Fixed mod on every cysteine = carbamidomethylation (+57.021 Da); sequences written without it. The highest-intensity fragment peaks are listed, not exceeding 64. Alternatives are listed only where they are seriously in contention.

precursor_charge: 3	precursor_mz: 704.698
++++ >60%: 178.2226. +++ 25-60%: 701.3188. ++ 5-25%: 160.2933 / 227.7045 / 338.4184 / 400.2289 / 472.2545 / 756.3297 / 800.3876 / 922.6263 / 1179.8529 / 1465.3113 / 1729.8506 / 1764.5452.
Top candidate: GAESTAEILVDLLVGDEPGAR
Certainty: 60%
Precursor neutral mass: 2111.072 Da
Ion assignments:
- y4, 400.2289
- y7, 701.3188
- y8, 800.3876

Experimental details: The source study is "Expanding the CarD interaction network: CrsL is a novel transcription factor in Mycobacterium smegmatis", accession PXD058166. Sample: Mycolicibacterium smegmatis. Proteins were proteolysed with trypsin. Instrument: Orbitrap Fusion Lumos; fragmentation: HCD.